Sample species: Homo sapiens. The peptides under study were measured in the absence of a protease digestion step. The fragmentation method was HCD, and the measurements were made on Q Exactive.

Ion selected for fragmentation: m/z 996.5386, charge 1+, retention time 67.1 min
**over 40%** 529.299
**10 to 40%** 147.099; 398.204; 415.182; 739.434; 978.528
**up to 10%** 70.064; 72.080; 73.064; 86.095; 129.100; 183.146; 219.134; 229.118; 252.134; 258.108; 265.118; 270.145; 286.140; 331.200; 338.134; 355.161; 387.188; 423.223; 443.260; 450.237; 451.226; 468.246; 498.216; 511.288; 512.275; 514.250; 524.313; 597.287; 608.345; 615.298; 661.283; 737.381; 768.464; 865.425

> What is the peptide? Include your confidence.
1. QEPIPTAQL	very strong

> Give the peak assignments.
y3	331.200
y5	529.299
y7	739.434
b2	258.108
b3	355.161
b4	468.246
b7	737.381
y5-H2O	511.288
y5-NH3	512.275
b4-H2O	450.237
p-H2O	978.528
PTA-H2O internal	252.134
PTA internal	270.145
PTAQ internal	398.204
immonium P	70.064
immonium L/I	86.095

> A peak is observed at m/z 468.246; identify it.
Peak m/z 468.246 -> b4: the first 4 residues (QEPI), charge 1+.

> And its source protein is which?
Proteasome subunit alpha type-2 (PSMA2, P25787), residues 102 to 110.

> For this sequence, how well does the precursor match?
Compared with the calculated m/z (996.5360), the error amounts to +2.6 ppm.

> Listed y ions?
y3, y5 and y7.